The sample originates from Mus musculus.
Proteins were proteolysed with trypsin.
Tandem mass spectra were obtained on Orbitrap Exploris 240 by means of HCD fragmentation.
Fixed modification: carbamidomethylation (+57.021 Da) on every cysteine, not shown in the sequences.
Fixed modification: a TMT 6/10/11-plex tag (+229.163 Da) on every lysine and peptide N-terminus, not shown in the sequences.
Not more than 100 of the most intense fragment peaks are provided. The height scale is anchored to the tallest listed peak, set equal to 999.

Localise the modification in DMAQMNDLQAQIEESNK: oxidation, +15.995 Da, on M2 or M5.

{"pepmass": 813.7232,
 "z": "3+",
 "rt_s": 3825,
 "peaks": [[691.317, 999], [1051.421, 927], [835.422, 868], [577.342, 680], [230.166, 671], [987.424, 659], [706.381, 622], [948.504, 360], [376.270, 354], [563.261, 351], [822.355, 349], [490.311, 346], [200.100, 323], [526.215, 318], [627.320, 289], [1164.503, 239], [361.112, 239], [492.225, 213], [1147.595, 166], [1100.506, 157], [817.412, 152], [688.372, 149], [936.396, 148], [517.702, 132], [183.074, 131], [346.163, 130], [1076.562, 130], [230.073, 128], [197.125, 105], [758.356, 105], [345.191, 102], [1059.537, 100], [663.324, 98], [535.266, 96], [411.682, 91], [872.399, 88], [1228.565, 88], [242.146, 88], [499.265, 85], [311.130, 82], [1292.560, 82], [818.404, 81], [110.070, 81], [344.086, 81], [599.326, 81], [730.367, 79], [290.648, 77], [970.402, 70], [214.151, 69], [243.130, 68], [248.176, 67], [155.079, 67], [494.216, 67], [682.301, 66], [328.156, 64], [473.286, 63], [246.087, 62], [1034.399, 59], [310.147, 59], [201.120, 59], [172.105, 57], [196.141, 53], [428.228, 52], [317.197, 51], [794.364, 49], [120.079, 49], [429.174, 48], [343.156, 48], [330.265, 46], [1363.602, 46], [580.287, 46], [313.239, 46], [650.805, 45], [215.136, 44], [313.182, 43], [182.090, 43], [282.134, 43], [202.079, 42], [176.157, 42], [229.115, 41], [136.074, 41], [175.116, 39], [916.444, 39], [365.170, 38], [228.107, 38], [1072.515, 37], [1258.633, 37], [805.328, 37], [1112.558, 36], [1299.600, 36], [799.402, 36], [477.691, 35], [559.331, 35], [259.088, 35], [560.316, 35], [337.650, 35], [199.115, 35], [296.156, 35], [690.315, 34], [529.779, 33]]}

Compatible with b2 at 492.225, b3 at 563.261 and b4 at 691.317: M2. Not compatible: M5. The residue carrying it is M2: DM(ox)AQMNDLQAQIEESNK.

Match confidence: 99%
Assignments: internal AQ-28 172.105, internal AQ 200.100, internal DL-28 201.120, internal SN 202.079, internal LQ-28 214.151, internal IE-28 215.136, internal DL 229.115, internal ND 230.073, tag ion 230.166, internal LQ 242.146, internal IE 243.130, internal MN 246.087, internal EE 259.088, internal LQA 313.182, a1 317.197, internal QAQ 328.156, internal NDL 343.156, b1 345.191, internal MND 361.112, y1 376.270, b2-64 428.228, y2-17 473.286, y2 490.311, b2 492.225, b3-64 499.265, y7-18^2 529.779, a3 535.266, y3-18 559.331, y3-17 560.316, b3 563.261, y3 577.342, b4-64 627.320, a4 663.324, y4-18 688.372, b4 691.317, y4 706.381, b5-64 758.356, a5 794.364, b5-17 805.328, y5-18 817.412, y5-17 818.404, b5 822.355, y5 835.422, b6-64 872.399, b6 936.396, y6 948.504, b7-64 987.424, b7-17 1034.399, b7 1051.421, y7-17 1059.537, y7 1076.562, b8-64 1100.506, y8 1147.595, b8 1164.503, b9-64 1228.565, y9-17 1258.633, b9 1292.560, b10-64 1299.600, b10 1363.602